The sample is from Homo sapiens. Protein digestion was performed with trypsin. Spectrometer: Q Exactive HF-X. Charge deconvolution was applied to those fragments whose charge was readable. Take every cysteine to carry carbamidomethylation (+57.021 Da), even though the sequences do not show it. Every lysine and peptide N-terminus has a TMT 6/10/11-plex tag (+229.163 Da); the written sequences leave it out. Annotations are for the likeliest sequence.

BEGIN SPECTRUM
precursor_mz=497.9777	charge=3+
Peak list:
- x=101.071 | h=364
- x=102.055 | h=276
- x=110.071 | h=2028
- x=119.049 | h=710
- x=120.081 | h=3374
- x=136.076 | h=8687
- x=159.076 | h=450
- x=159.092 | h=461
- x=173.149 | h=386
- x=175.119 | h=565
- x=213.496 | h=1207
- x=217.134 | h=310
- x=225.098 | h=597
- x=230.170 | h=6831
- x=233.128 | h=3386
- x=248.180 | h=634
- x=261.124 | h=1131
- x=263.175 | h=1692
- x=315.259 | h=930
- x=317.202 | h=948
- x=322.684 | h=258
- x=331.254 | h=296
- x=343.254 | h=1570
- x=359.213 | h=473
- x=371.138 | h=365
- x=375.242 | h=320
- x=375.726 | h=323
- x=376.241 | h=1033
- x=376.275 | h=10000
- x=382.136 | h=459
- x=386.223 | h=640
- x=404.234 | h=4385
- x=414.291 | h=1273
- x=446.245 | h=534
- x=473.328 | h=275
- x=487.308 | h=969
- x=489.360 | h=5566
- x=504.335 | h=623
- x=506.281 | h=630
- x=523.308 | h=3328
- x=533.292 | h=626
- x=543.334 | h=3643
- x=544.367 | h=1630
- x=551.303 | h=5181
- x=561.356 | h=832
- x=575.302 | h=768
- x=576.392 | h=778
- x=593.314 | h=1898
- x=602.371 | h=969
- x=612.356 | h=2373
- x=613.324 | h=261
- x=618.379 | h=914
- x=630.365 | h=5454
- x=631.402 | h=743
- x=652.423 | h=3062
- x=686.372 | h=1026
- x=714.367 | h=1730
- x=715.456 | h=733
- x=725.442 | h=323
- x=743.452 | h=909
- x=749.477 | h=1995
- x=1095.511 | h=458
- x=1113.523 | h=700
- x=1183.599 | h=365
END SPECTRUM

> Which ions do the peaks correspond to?
y1 at 376.275, y2 at 489.360, y3 at 652.423, y4 at 749.477, y4(2+) at 375.242, y6(3+) at 317.202, b1 at 343.254, b2 at 414.291, b3 at 543.334, b4 at 630.365, b5 at 743.452, b4-18 at 612.356, b5-18 at 725.442, a1 at 315.259, a4 at 602.371, a5 at 715.456, int. PY-28 at 233.128, int. PY at 261.124, imm E at 102.055, imm Y at 136.076, cleaved tag at 230.170

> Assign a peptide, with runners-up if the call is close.
IAESIPYLK (prob. 99%)